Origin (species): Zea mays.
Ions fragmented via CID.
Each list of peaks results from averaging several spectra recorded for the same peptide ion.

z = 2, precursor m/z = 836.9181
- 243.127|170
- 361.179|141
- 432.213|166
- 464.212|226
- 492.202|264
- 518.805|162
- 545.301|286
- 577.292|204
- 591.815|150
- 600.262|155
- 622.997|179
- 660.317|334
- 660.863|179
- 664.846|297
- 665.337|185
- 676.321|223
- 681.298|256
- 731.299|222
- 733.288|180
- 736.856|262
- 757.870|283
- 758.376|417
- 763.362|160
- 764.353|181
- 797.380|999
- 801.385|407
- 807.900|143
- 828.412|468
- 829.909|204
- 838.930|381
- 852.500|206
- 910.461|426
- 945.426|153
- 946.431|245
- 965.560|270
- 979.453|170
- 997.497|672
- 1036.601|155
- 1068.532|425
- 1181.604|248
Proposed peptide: ASADFLASLHDLAADR
Estimated probability: 99%
Close rivals: none
Mods: none | Calculated mass: 1671.8216 Da | Bonds covered: 12 of 15
Assigned peaks: 361.179 y3; 432.213 y4; 545.301 y5; 660.317 y6; 797.380 y7; 910.461 y8; 997.497 y9; 1068.532 y10; 1181.604 y11; 664.846 y12^2; 757.870 y14^2; 801.385 y15^2; 492.202 b5; 676.321 b7; 763.362 b8; 464.212 a5; 828.412 p-NH3^2; 665.337 y12^2+i; 758.376 y14^2+i